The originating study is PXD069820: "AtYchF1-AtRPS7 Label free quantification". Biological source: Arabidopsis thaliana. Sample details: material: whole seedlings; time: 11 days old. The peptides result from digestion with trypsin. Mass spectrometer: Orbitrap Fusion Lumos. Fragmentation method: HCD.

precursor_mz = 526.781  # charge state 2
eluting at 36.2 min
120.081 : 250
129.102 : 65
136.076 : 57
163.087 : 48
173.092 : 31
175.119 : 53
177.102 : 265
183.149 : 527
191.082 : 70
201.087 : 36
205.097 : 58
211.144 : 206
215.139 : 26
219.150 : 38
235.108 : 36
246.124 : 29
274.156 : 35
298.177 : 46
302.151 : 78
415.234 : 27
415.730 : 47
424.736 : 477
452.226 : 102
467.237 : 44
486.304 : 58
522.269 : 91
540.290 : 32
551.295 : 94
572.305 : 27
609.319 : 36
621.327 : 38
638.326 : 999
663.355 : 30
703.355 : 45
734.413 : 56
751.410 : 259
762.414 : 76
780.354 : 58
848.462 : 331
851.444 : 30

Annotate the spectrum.
Imm-F 120.081
Imm-Y 136.076
y1 175.119
a2 177.102
internal PI-CO 183.149
b2 205.097
internal PI 211.144
a3 274.156
internal PIS 298.177
b3 302.151
b4 415.234
y7-H2O^2 415.730
y7^2 424.736
y3 452.226
y4 551.295
y5 638.326
y6 751.410
y7 848.462

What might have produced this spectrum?
GFPISVYNR
ID confidence: 0.99